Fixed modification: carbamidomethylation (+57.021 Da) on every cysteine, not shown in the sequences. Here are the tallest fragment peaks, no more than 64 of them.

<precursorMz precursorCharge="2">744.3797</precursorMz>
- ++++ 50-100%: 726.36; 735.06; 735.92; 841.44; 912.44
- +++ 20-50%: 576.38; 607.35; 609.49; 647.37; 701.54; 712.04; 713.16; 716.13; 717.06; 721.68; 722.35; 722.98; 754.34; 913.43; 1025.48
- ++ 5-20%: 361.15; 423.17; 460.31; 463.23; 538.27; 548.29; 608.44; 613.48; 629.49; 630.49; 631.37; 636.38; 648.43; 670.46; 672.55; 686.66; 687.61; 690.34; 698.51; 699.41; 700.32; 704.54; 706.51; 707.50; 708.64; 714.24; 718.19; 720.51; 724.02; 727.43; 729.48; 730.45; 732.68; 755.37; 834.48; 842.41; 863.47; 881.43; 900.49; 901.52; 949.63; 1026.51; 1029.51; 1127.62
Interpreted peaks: 361.15 -> y3 +DAR; 460.31 -> y4 +V; 607.35 -> y5 +F; 754.34 -> y6 +F; 841.44 -> y7 +S; 912.44 -> y8 +A; 1025.48 -> y9 +L; 630.49 -> y11^2 +AY; 463.23 -> b4; 576.38 -> b5 +L; 647.37 -> b6 +A; 881.43 -> b8 +SF; 1127.62 -> b10 +FV; 863.47 -> b8-H2O; 548.29 -> a5; 735.06 -> p-H2O^2; 608.44 -> y5 13C; 755.37 -> y6 13C; 842.41 -> y7 13C; 913.43 -> y8 13C; 1026.51 -> y9 13C
Candidate: LDAYLASFFVDAR (confidence 0.99)
Modified residues: none; Formula: C70H102N16O20; Precursor mass error: -0.5 ppm; Bond coverage: 8 of 12; Peptide ends: one end was not made by the enzyme

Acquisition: Conditions of this sample: run type: standard; material: synthetic tryptic peptide pool. Fragment spectra were generated by CID and measured on Orbitrap Fusion ETD. Expect fragment mass errors of up to 0.5 m/z. Sample: chemically synthesised peptides.